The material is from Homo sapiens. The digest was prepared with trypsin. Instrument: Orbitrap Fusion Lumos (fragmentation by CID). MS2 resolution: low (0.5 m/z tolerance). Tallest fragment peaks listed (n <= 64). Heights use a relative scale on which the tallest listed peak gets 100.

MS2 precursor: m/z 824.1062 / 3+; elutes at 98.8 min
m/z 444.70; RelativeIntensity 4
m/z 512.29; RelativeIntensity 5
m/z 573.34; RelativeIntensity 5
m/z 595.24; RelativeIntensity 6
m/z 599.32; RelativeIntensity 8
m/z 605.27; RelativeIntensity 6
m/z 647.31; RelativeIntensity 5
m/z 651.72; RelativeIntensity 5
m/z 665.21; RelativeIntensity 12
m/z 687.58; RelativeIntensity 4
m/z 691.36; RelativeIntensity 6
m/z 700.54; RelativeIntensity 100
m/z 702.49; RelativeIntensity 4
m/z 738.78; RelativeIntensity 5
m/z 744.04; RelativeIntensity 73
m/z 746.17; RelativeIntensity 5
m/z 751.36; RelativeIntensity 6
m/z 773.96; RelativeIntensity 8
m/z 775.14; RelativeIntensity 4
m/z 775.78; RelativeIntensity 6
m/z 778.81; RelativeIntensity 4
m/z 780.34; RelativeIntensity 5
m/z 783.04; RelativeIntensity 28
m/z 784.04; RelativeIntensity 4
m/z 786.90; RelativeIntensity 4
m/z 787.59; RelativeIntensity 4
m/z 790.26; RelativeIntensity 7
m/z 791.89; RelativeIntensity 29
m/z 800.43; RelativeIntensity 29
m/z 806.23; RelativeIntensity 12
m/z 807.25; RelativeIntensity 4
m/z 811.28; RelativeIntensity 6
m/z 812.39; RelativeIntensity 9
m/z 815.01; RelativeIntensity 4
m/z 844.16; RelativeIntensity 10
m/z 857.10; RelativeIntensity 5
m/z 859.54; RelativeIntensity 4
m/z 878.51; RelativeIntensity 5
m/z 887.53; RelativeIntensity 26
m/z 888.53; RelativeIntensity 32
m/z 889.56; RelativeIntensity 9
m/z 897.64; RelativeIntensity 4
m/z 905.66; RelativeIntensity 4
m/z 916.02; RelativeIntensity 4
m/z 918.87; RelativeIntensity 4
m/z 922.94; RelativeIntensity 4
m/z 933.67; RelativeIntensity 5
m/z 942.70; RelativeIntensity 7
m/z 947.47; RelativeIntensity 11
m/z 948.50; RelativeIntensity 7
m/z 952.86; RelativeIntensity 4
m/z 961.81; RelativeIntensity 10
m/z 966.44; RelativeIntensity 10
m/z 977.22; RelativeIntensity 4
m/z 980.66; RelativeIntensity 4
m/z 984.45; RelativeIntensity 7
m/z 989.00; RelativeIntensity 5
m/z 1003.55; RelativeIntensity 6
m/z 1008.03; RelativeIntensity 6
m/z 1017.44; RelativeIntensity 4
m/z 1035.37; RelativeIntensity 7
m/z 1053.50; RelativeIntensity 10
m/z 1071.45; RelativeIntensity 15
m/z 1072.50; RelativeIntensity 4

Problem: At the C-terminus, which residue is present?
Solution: Residue: lysine (K).

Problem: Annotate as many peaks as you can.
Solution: 888.53 [y5] | 700.54 [y8^2+ +PGK[TMT6plex]] | 744.04 [y9^2+ +S] | 800.43 [y10^2+ +L] | 844.16 [y11^2+ +S] | 887.53 [y12^2+ +S] | 984.45 [b9] | 1071.45 [b10 +S] | 966.44 [b9-H2O] | 1053.50 [b10-H2O] | 783.04 [b13-H2O^2+] | 889.56 [y5 isotope] | 1072.50 [b10 isotope]

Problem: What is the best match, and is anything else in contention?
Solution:
1. SFTETMSSLSPGK[TMT6plex]PWQTK[TMT6plex]: 99%

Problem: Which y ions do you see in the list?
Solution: y5, y8, y9, y10, y11 and y12.

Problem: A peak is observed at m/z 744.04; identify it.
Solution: Assignment for m/z 744.04: y9^2+, i.e. the last 9 residues (SPGKPWQTK), charge 2+.

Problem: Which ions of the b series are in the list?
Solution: b9 and b10.